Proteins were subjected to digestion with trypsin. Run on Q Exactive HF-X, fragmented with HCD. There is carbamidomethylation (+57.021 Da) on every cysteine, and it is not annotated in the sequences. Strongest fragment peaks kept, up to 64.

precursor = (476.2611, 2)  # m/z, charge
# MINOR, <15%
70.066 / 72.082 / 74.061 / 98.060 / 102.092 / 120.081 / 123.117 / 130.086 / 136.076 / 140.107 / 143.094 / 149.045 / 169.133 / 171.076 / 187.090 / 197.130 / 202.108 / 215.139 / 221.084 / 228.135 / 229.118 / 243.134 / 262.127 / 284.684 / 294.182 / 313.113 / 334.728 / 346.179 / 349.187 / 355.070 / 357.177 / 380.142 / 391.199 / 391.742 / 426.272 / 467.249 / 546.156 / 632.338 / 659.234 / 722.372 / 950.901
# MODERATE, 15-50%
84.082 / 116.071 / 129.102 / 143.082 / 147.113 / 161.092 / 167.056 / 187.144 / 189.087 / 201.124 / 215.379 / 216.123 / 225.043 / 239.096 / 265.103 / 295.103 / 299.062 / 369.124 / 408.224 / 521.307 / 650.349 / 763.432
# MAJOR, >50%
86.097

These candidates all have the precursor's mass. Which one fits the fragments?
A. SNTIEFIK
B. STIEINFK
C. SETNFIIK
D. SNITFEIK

B
Matches (b and y ions) = 1 for A, 7 for B, 1 for C and 1 for D.

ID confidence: secure
Fragment matches: Imm-T 74.061, Imm-K-NH3 84.082, Imm-L/I 86.097, Imm-F 120.081, y1-H2O+ 129.102, y1-NH3+ 130.086, y1+ 147.113, a2+ 161.092, b2-H2O+ 171.076, b2+ 189.087, y2+ 294.182, internal-EIN 357.177, y3-NH3+ 391.199, y3+ 408.224, y4+ 521.307, y5-H2O+ 632.338, y5+ 650.349, y6+ 763.432